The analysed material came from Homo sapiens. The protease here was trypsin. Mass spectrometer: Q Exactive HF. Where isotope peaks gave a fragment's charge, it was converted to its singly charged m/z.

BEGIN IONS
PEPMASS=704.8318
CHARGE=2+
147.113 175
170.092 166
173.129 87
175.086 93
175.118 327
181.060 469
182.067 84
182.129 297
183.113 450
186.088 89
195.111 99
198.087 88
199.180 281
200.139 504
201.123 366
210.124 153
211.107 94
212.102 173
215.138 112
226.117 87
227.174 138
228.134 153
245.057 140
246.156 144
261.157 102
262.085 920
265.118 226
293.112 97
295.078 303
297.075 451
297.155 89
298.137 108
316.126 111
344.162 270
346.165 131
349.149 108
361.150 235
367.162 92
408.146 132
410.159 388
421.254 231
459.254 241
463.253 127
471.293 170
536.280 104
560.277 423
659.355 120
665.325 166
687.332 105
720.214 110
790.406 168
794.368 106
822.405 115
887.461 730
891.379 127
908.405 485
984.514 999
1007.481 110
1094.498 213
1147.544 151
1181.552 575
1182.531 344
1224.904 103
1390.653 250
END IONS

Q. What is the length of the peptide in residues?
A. The peptide is 12 residues long.

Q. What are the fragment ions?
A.
y1+: 147.113
y2+: 261.157
y4+: 459.254
y7+: 790.406
y8+: 887.461
y9+: 984.514
b2+: 262.085
b2-CH4SO+: 198.087
b2-NH3+: 245.057
b3-CH4SO+: 361.150

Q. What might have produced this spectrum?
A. NM[+15.9949]YPPPSFPTNK
Estimated probability: 95%
Looks chimeric with: QVSSVNEEDFVR/2 at m/z 704.84, with y1+ 175.118, b2+ 228.134, y3+ 421.254, y4+ 536.280, y5+ 665.325, y6+ 794.368, y7+ 908.405, y8+ 1007.481